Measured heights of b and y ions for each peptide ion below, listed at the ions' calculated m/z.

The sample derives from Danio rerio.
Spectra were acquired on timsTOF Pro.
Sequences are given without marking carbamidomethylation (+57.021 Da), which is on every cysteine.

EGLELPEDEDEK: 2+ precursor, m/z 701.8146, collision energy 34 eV
  [861.35,100] (y7)
  [542.28,98] (b5)
  [391.18,83] (y3)
  [764.29,78] (y6)
  [635.25,72] (y5)
  [300.16,69] (b3)
  [1103.47,59] (y9)
  [974.43,53] (y8)
  [429.20,47] (b4)
  [520.22,22] (y4)
  [276.16,17] (y2)

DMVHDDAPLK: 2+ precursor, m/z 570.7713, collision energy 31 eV
  [784.29,100] (b7)
  [658.34,64] (y6)
  [795.40,54] (y7)
  [357.25,51] (y3)
  [428.29,49] (y4)
  [894.47,42] (y8)
  [713.26,39] (b6)
  [543.31,24] (y5)
  [881.35,23] (b8)
  [483.20,22] (b4)
  [598.23,22] (b5)
  [260.20,20] (y2)
  [247.07,20] (b2)
  [994.43,20] (b9)
  [346.14,8] (b3)

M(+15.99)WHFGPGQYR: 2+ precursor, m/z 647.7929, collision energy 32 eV
  [677.34,100] (y6)
  [618.25,94] (b4)
  [961.46,67] (y8)
  [772.32,62] (b6)
  [471.18,56] (b3)
  [334.12,37] (b2)
  [466.24,34] (y3)
  [338.18,33] (y2)
  [620.32,28] (y5)
  [675.27,28] (b5)
  [523.26,24] (y4)
  [824.40,11] (y7)